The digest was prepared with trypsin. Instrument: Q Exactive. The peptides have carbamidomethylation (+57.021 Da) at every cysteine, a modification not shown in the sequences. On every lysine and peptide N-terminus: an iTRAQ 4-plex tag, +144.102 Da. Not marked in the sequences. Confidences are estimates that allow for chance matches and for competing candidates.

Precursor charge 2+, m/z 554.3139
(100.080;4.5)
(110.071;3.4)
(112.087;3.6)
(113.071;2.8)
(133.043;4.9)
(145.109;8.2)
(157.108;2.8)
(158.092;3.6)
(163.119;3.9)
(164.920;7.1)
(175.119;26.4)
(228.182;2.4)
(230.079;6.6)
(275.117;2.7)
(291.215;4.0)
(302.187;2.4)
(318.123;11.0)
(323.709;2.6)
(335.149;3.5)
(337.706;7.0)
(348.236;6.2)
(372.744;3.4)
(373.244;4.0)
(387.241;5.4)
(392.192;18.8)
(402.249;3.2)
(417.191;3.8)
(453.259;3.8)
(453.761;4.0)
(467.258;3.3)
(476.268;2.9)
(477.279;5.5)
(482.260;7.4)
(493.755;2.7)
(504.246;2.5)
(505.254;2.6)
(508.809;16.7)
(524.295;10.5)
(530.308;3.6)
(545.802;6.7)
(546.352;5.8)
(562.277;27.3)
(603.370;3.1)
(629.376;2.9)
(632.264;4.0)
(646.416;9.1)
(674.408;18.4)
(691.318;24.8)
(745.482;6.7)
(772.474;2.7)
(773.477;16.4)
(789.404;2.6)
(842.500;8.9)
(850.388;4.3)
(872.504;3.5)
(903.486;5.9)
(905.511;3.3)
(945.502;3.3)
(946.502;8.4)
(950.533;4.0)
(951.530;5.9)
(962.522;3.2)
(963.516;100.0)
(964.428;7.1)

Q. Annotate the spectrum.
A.
m/z 562.277: y5+
m/z 175.119: y1+
m/z 691.318: y6+
m/z 674.408: b4+
m/z 773.477: b5+
m/z 318.123: y2-NH3+
m/z 646.416: a4+
m/z 145.109: intact tag
m/z 337.706: b4++
m/z 745.482: a5+
m/z 545.802: precursor-NH3++
m/z 546.352: b2+
m/z 387.241: b5++
m/z 133.043: Imm-C(cam)
m/z 417.191: y3-NH3+
m/z 158.092: y1-NH3+
m/z 112.087: Imm-R-NH3
m/z 335.149: y2+
m/z 467.258: b6++
m/z 603.370: b3+
m/z 157.108: y1-H2O+
m/z 505.254: y4+

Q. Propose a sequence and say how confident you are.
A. KEGAVCR
Reliability: 0.99

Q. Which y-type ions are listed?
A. y1, y2, y4, y5 and y6.